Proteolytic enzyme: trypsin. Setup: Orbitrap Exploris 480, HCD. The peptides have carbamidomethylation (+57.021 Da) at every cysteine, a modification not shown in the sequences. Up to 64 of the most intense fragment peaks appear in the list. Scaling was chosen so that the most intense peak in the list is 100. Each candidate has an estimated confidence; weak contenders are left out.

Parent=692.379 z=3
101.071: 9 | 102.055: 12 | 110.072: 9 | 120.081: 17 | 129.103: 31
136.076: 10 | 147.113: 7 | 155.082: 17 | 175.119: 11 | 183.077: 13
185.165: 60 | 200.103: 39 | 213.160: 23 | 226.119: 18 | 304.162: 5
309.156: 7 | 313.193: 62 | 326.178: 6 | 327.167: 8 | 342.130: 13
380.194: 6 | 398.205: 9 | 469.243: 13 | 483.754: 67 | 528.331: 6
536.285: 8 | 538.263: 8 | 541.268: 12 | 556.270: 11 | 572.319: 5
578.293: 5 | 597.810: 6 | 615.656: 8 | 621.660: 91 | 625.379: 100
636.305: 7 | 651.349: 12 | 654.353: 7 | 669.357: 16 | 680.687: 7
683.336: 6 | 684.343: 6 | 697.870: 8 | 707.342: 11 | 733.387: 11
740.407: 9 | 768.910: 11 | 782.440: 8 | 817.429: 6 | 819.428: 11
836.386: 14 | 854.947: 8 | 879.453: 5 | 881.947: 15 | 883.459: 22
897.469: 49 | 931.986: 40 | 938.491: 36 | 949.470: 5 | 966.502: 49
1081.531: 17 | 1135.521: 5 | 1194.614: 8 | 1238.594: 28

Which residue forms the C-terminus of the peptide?
Arginine, symbol R.

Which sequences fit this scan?
#1 LVPGATAASLLDPEDPPQKR [99%]

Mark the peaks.
625.379 is y5, 621.660 is y18 3+, 483.754 is y8 2+, 313.193 is y5 2+, 185.165 is a2, 966.502 is y8, 931.986 is y18 2+, 213.160 is b2, 883.459 is y17 2+, 226.119 is int PQ, 155.082 is int PG, 1081.531 is y9, 342.130 is int DPE, 469.243 is int PGATAA, 102.055 is imm(E), 541.268 is y9 2+, 733.387 is y13 2+, 175.119 is y1, 819.428 is y15 2+, 768.910 is y14 2+, 398.205 is int PGATA, 101.071 is imm(Q), 740.407 is y6, 854.947 is y16 2+, 327.167 is int PGAT, 1194.614 is y10, 697.870 is y12 2+, 654.353 is y11 2+, 528.331 is y4, 597.810 is y10 2+, 949.470 is y8-NH3